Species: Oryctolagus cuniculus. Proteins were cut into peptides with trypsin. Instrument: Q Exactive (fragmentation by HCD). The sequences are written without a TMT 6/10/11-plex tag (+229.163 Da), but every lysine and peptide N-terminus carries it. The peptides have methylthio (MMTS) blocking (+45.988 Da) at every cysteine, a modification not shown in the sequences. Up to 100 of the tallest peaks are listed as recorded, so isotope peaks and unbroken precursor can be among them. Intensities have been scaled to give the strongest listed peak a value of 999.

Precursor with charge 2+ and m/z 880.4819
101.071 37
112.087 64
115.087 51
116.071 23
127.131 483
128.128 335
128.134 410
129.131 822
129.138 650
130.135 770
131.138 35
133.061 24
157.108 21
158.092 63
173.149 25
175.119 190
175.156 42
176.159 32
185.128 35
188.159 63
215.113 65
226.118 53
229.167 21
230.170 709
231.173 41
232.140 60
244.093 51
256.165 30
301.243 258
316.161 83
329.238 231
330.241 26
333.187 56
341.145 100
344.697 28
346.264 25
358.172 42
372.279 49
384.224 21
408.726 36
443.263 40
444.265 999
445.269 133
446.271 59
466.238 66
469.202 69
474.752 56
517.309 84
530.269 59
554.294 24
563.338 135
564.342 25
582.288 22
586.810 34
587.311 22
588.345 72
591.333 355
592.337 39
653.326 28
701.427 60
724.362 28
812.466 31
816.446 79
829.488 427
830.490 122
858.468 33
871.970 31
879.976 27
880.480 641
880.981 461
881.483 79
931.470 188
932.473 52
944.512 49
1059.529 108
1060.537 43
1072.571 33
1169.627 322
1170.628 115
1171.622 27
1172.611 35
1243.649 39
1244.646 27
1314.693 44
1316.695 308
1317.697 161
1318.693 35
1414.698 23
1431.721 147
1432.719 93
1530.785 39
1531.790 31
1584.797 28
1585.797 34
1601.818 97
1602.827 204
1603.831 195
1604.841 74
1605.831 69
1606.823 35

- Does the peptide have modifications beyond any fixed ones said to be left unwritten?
  Nope.

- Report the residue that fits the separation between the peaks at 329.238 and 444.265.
  The peaks are 115.027 apart, matching aspartate (D) with residue mass 115.027.

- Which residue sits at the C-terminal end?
  R = arginine.

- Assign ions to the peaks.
  y_1 175.119
y_2 232.140
y_3 333.187
y_5 517.309
y_6 588.345
y_7 701.427
y_8 829.488
y_9 944.512
y_10 1072.571
y_11 1169.627
y_12 1316.695
y_13 1431.721
b_1 329.238
b_2 444.265
b_3 591.333
b_5 816.446
b_6 931.470
b_7 1059.529
b_8 1172.611
b_9 1243.649
b_10 1314.693
y_1-18 157.108
y_1-17 158.092
y_2-17 215.113
y_3-17 316.161
y_8-17 812.466
y_13-17 1414.698
a_1 301.243
a_3 563.338
precursor-17^2 871.970
precursor^2 880.480
int LA 185.128
int PQ 226.118
int QD 244.093
int LAA 256.165
int PQD 341.145
int QLAA 384.224
int PQDQ 469.202
int PQDQL 582.288
int PQDQLA 653.326
immonium Q 101.071
immonium R-17 112.087
tag ion 230.170
reporter 127.131
reporter 128.128
reporter 128.134
reporter 129.131
reporter 129.138
reporter 130.135
reporter 131.138
tag ion isotope 231.173
b_1 isotope 330.241
b_2 isotope 445.269
b_2 2nd isotope 446.271
a_3 isotope 564.342
b_3 isotope 592.337
y_8 isotope 830.490
precursor^2 isotope 880.981
precursor^2 2nd isotope 881.483
b_6 isotope 932.473
b_7 isotope 1060.537
y_11 isotope 1170.628
y_11 2nd isotope 1171.622
b_9 isotope 1244.646
y_12 isotope 1317.697
y_12 2nd isotope 1318.693
y_13 isotope 1432.719

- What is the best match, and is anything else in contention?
  VDFPQDQLAALTGR (99%)